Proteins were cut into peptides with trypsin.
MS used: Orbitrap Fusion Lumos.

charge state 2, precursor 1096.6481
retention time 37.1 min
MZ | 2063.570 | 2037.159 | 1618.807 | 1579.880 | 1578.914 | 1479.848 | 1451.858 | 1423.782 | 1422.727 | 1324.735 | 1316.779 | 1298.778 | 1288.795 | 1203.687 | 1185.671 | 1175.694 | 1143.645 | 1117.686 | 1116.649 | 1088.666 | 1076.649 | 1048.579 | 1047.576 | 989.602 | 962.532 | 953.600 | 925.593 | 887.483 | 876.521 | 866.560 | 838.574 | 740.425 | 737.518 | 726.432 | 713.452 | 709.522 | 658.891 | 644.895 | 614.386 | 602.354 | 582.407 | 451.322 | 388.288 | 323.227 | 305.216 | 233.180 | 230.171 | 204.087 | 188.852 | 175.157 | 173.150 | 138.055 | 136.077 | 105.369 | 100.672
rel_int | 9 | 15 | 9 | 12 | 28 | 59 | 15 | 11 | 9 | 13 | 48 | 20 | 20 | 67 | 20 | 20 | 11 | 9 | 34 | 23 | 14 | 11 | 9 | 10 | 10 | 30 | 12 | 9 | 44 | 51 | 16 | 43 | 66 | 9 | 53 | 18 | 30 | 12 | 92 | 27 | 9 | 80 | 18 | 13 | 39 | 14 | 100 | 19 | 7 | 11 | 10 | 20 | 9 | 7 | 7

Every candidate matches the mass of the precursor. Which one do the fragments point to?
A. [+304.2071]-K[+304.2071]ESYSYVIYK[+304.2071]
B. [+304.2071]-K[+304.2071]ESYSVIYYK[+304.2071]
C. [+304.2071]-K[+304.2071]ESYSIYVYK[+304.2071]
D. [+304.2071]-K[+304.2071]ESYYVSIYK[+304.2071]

(C)

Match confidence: 99%
Annotation:
451.322 → y1
614.386 → y2
713.452 → y3
876.521 → y4
989.602 → y5
1076.649 → y6
737.518 → b1
866.560 → b2
953.600 → b3
1116.649 → b4
1203.687 → b5
602.354 → b5^2
1316.779 → b6
658.891 → b6^2
1479.848 → b7
740.425 → b7^2
1578.914 → b8
1185.671 → b5-H2O
1298.778 → b6-H2O
709.522 → a1
838.574 → a2
925.593 → a3
1088.666 → a4
1175.694 → a5
136.077 → Imm-Y
305.216 → intact tag